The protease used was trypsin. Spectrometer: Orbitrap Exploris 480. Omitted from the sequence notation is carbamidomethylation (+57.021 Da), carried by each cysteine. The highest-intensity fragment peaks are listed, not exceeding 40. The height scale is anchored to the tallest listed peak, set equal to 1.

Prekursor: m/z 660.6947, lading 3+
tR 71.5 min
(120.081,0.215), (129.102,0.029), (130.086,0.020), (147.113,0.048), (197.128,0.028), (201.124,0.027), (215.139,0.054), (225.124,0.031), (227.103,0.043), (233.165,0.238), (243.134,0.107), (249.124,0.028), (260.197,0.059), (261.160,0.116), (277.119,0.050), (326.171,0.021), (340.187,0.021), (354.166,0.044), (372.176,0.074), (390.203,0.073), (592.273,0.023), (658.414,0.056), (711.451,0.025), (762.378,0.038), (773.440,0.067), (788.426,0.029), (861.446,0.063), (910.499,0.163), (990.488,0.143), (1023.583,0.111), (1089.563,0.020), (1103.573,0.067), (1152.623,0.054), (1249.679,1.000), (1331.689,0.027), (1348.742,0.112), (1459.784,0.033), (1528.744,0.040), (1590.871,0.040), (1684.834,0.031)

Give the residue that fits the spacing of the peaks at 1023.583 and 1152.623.
The difference is 129.040, which corresponds to glutamate (E), residue mass 129.043.

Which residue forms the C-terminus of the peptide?
Residue: lysine (K).

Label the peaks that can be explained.
147.113	y1
260.197	y2
658.414	y6
773.440	y7
910.499	y8
1023.583	y9
1152.623	y10
1249.679	y11
1348.742	y12
1590.871	y14
261.160	b2
390.203	b3
129.102	y1-H2O
130.086	y1-NH3
1459.784	y13-H2O
233.165	a2
197.128	internal VP
215.139	internal EL-CO
225.124	internal EL-H2O
227.103	internal PE
243.134	internal EL
249.124	internal FE-CO
277.119	internal FE
326.171	internal EVP
340.187	internal PEI
354.166	internal ELE-H2O
372.176	internal ELE
592.273	internal PEIHD
120.081	immonium F

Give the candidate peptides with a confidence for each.
LFELEVPEIHDGLVEIK
Confidence: firm, 99%

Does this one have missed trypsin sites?
None.

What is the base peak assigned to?
The ion y11 gives the peak at m/z 1249.679; it corresponds to the last 11 residues (PEIHDGLVEIK), charge 1+.

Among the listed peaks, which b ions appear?
b2 and b3.

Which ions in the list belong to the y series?
y1, y2, y6, y7, y8, y9, y10, y11, y12 and y14.